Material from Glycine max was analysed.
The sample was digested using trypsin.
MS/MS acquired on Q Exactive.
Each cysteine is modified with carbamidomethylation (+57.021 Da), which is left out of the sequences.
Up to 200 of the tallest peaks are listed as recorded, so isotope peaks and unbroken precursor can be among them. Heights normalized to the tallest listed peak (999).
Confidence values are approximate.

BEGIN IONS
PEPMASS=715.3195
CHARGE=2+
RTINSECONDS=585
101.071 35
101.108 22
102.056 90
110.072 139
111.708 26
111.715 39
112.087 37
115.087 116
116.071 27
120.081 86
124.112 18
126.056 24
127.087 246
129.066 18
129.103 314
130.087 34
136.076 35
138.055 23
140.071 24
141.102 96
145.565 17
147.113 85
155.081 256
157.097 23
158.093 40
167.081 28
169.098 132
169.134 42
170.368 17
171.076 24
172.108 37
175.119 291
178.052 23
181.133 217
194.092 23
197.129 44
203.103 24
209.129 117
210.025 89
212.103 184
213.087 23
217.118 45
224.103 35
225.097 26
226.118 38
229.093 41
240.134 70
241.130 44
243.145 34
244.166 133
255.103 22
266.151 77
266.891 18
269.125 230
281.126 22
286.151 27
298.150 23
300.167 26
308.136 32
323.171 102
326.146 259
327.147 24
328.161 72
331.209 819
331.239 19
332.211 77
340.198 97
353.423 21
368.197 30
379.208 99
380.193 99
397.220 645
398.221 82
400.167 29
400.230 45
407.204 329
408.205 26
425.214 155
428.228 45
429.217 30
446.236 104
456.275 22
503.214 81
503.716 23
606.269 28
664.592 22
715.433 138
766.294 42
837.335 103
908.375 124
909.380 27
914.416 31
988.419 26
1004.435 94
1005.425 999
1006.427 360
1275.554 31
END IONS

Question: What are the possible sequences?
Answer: GPGGGVPAACCN(deam)GVR
Match probability: 99%

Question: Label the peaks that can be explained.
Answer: imm. R-NH3 (112.087), a2 (127.087), int. GV-CO (129.103), int. PA-CO (141.102), b2 (155.081), int. GV (157.097), y1-NH3 (158.093), int. PA (169.098), int. VP-CO (169.134), y1 (175.119), b3-H2O (194.092), int. VP (197.129), b3 (212.103), int. PAA (240.134), a4 (241.130), b4 (269.125), a5 (298.150), b5-H2O (308.136), b5 (326.146), b5 isotope (327.147), y3 (331.209), y3 isotope (332.211), a6 (397.220), a6 isotope (398.221), int. PAAC (400.167), b6-H2O (407.204), b6-H2O isotope (408.205), b6 (425.214), y4-H2O (428.228), y4 (446.236), y9^2+ (503.214), y9^2+ isotope (503.716), y5 (606.269), y6 (766.294), y7 (837.335), y8 (908.375), y8 isotope (909.380), y9 (1005.425), y9 isotope (1006.427), y13 (1275.554)

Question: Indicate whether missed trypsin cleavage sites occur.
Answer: Missed cleavages: none.

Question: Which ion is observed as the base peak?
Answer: The signal at m/z 1005.425 is annotated y9: the last 9 residues (PAACCNGVR), charge 1+.